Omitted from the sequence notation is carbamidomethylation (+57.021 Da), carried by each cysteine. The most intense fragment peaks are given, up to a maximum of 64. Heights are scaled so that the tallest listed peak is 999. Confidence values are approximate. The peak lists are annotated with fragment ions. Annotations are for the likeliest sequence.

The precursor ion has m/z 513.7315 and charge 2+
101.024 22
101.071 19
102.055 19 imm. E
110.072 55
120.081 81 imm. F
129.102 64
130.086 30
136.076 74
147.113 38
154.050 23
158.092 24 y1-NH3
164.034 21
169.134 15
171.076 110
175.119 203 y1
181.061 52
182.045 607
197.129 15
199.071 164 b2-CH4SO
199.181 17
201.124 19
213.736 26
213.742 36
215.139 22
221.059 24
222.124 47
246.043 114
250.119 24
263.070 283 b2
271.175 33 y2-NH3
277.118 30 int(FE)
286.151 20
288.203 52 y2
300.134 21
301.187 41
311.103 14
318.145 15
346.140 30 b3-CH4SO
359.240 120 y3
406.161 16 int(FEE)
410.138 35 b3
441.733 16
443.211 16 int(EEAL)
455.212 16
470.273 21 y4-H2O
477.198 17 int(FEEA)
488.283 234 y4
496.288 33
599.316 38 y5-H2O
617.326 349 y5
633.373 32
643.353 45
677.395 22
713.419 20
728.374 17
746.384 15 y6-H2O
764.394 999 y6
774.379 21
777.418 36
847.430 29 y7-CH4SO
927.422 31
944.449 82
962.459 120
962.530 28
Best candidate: DM[Oxidation]FEEALR (prob. 0.99)
Modifications: oxidation on M2; Error: -0.3 ppm; Protein match: DNA replication licensing factor MCM4 (MCM4, P33991)

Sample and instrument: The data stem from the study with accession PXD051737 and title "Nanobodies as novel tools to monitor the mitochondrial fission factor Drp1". Sample from Homo sapiens. Recorded for this sample: strain: HEK293; material: cell lysate pull-down (bound fraction); extract: nanotrap immunoprecipitation. Peptides were generated by digestion with trypsin. Instrument of acquisition: Q Exactive HF. Multiply charged fragments may be listed at their singly charged m/z, since the data were charge-deconvoluted.